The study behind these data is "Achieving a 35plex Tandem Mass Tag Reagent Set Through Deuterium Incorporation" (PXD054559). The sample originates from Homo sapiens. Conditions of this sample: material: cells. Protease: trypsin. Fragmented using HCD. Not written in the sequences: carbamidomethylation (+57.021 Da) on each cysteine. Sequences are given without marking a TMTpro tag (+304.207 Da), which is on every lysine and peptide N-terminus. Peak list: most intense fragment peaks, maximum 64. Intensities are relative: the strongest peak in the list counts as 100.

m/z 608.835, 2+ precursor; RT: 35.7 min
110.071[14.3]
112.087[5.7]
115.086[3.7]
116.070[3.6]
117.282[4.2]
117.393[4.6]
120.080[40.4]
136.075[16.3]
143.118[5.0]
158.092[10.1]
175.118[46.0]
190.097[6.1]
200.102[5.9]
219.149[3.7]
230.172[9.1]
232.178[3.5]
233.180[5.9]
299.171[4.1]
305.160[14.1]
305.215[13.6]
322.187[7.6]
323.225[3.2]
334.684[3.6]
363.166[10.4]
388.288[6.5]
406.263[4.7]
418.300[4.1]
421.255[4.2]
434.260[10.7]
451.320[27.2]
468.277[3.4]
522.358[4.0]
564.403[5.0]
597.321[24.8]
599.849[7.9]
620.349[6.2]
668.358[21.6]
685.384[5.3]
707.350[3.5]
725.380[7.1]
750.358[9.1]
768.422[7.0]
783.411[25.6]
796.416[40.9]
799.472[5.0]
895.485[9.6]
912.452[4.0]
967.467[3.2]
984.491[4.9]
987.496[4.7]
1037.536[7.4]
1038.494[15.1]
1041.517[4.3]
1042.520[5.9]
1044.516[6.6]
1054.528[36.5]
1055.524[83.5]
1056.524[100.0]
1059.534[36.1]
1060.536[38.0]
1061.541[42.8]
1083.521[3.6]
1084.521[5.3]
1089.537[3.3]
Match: EYAQVFR, secure, 99%
PTMs: only the fixed ones
Calculated monoisotopic mass: 1215.6573 Da
Matched intensity: 36%
Cleavages seen: 6 of 6
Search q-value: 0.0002
Measured neutral mass: 1215.655 Da
What each peak is: y1 (175.118), b4 (796.416), imm(F) (120.080), y6 (783.411), b2 (597.321), b3 (668.358), imm(Y) (136.075), y2-NH3 (305.160), tag ion (305.215), b1 (434.260), int(YAQ) (363.166), y1-NH3 (158.092), b5 (895.485), y2 (322.187), a4 (768.422), y5 (620.349), imm(R-NH3) (112.087), a1 (406.263), y3 (421.255), int(AQV) (299.171)